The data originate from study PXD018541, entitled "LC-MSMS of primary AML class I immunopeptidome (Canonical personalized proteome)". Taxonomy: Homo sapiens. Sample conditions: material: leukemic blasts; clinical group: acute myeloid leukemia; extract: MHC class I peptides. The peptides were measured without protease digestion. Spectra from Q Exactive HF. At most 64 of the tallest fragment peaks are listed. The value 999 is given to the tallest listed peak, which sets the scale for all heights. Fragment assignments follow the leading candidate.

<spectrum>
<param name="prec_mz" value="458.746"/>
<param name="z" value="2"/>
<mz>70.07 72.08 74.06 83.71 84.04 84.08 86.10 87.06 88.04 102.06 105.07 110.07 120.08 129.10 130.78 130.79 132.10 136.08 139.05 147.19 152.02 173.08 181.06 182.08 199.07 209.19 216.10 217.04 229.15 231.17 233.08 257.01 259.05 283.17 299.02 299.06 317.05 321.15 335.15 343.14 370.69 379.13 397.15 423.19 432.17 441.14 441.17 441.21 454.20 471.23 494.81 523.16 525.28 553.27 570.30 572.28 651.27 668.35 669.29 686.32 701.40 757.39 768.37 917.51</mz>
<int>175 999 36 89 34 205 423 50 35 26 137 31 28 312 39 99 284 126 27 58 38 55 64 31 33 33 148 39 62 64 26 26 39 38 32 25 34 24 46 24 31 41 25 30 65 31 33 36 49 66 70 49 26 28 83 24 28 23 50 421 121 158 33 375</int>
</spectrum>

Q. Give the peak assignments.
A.
132.10: y1 +L
231.17: y2 +V
701.40: y7
216.10: b2 +SQ
572.28: b6
686.32: b7 +N
199.07: b2-NH3
441.21: b4-NH3
669.29: b7-NH3
335.15: b7-NH3++
768.37: b8-NH3
343.14: int NGGN
72.08: V immonium
84.04: Q-NH3 immonium
84.08: K-NH3 immonium
86.10: L/I immonium
87.06: N immonium

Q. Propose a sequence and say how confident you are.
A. SQKNGGNVL
Assignment confidence: 95%

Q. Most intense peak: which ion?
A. The peak at m/z 72.08 comes from V immonium, that is, the immonium ion of valine.

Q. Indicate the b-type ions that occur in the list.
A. b2, b6 and b7.

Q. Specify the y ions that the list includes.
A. y1, y2 and y7.